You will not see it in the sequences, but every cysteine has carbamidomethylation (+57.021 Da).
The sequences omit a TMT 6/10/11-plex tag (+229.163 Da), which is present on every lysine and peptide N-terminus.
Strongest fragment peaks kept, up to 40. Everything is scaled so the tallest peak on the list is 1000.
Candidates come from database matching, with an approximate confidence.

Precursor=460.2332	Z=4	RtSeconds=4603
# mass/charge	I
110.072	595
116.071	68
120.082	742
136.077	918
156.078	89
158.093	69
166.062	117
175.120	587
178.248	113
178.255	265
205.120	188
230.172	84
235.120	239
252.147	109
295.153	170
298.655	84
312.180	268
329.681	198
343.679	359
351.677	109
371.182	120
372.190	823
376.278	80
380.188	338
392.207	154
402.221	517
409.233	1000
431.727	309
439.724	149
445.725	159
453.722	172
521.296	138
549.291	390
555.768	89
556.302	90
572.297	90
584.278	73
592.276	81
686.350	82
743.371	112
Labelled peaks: none made
Best candidate: none found
Neutral mass: 1836.904 Da

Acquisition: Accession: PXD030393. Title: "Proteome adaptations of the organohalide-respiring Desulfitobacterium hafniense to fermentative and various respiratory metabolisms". The sample under study is from Desulfitobacterium hafniense DCB-2. Experimental condition: strain: DCB-2; material: cells; extract: OFF-Gel peptide fraction; fraction: 10. Proteins were subjected to digestion with trypsin. Run on Orbitrap Fusion Lumos, fragmented with HCD.